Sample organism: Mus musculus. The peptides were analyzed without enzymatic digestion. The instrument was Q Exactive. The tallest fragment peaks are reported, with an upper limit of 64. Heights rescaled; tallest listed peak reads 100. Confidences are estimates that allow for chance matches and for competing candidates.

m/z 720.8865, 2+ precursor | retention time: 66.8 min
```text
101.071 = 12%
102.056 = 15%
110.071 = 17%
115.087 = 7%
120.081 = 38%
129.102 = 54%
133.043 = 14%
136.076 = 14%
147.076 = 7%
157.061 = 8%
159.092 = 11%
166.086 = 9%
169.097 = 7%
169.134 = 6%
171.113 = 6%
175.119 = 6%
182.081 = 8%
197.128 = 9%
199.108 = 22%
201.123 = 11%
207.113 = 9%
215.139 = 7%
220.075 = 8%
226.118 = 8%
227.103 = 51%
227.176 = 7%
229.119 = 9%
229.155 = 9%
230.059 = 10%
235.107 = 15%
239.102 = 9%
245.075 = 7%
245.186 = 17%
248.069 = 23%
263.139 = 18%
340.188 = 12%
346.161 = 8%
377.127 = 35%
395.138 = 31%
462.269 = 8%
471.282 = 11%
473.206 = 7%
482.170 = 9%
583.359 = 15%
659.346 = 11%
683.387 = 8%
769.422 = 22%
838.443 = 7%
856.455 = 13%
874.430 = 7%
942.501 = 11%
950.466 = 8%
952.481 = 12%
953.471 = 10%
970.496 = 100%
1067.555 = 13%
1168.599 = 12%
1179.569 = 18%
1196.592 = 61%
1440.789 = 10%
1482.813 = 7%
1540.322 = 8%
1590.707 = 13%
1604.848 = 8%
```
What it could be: {"RALLEGESNPEIL": 0.99}
Molecular formula: C62H105N17O22 | Mass error: -2.5 ppm | Bond coverage: 6 of 12 | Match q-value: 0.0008 | Source protein: Synemin (Synm, Q70IV5) | Protein positions: 312-324 | Precursor neutral mass: 1439.758 Da
Annotation: 102.056: immonium E | 227.176: y2-H2O | 245.186: y2 | 340.188: int PEI | 471.282: y4 | 583.359: b5 | 769.422: b7 | 838.443: b8-H2O | 856.455: b8 | 942.501: a9 | 952.481: b9-H2O | 953.471: b9-NH3 | 970.496: b9 | 1067.555: b10 | 1168.599: a11 | 1179.569: b11-NH3 | 1196.592: b11